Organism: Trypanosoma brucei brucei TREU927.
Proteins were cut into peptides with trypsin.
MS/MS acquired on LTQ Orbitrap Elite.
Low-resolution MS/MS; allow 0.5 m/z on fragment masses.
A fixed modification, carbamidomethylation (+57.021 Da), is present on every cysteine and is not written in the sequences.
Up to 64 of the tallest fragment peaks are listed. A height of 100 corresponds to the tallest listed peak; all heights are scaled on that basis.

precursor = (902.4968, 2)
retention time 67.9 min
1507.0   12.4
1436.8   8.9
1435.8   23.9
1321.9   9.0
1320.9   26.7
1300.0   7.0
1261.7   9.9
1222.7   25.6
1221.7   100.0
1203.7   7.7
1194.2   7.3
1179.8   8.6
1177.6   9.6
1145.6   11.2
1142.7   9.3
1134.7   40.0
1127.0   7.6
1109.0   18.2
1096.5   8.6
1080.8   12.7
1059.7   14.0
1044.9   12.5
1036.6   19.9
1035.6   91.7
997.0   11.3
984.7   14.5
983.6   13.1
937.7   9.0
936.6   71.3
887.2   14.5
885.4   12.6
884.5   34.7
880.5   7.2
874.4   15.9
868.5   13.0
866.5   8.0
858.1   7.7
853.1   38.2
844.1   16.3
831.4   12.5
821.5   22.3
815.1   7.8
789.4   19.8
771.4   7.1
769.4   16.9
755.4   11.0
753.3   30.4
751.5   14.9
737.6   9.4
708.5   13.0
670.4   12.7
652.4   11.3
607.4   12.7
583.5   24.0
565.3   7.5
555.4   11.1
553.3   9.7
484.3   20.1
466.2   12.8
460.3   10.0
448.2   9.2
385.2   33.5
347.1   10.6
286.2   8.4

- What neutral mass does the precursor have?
  1802.979 Da, from (m/z − 1.00728) × 2.

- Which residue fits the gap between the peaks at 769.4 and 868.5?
  The two peaks differ by 99.1; this matches valine (V), residue mass 99.1.

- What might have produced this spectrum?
  * VPTADVSVVDLTFIATR (99%)

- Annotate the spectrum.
  347.1: y3
460.3: y4
607.4: y5
708.5: y6
821.5: y7
936.6: y8
1035.6: y9
1134.7: y10
1221.7: y11
1320.9: y12
1435.8: y13
1507.0: y14
853.1: y16++
484.3: b5
583.5: b6
670.4: b7
769.4: b8
868.5: b9
983.6: b10
1096.5: b11
1203.7: y11-H2O
466.2: b5-H2O
565.3: b6-H2O
652.4: b7-H2O
751.5: b8-H2O
1179.8: b12-H2O
555.4: a6
937.7: y8 M+1
1036.6: y9 M+1
1222.7: y11 M+1
1321.9: y12 M+1
1436.8: y13 M+1

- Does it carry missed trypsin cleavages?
  Zero.